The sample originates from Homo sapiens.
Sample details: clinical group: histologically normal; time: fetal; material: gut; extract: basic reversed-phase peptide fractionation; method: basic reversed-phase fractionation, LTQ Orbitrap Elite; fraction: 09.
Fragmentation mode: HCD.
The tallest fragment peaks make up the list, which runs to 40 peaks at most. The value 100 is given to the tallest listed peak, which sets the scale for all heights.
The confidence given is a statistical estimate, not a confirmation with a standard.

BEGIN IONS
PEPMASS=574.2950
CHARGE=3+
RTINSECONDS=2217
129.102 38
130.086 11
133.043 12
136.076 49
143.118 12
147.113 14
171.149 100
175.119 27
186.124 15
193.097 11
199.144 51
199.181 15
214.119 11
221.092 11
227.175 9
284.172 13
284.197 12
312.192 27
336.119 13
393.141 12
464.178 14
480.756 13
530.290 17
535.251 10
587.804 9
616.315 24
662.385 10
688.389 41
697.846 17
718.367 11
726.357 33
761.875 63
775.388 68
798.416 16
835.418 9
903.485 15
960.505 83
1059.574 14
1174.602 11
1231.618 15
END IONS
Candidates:
  VVAGYGDVGKGC[+57.0215]AQALR | 90%
Mods: carbamidomethylation on C12
Formula: C73H121N23O23S
Matched intensity: 73%
Protein match: Adenosylhomocysteinase (AHCY, P23526)
Protein's organism: Homo sapiens
Observed mass: 1719.863 Da
Order not fixed by the main ion series: C12-L16
Marked peaks:
imm. C(cam): 133.043
imm. Y: 136.076
a2: 171.149
y1: 175.119
int GK: 186.124
int GY-CO: 193.097
b2: 199.144
int GY: 221.092
int YGD: 336.119
int GYGD: 393.141
y9(2+): 480.756
y10(2+): 530.290
y11(2+): 587.804
y12(2+): 616.315
y13(2+): 697.846
y6: 718.367
y14(2+): 726.357
y15(2+): 761.875
y7: 775.388
y8: 903.485
y9: 960.505
y10: 1059.574
y11: 1174.602
y12: 1231.618